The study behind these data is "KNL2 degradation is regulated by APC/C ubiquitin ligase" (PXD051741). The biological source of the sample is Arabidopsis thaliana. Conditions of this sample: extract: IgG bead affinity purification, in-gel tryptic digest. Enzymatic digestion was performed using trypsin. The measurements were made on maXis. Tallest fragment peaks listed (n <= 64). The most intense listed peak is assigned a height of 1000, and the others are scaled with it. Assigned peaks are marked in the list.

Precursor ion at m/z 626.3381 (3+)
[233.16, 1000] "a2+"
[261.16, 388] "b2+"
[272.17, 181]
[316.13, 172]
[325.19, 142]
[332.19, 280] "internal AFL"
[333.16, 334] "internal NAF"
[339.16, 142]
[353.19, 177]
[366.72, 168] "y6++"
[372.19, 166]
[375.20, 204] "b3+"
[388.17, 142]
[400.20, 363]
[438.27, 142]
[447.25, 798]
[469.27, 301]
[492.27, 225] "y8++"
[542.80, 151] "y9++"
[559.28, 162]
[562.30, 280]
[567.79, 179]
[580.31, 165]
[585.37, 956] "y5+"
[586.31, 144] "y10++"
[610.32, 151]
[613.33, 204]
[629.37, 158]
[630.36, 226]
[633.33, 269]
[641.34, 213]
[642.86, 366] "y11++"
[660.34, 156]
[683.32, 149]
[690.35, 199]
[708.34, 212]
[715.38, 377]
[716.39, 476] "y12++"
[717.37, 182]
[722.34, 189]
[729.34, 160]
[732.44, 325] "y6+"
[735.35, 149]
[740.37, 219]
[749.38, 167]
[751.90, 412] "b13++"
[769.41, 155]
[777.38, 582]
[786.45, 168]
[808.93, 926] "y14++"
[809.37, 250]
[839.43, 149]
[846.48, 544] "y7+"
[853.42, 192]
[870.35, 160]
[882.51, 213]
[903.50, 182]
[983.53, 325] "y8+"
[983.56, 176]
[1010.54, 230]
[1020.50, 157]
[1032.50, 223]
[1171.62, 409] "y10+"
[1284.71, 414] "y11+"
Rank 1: FINAFLSTHNFPISIR
Probability correct: 99%
PTMs: none | Molecular formula: C89H133N23O22 | Precursor mass error: -3.8 ppm | Backbone bonds with an ion: 11 of 15 | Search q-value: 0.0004 | From protein: Kinetochore protein NDC80 homolog (NDC80, Q9M1G5) | Location: 67-82 | Species: Arabidopsis thaliana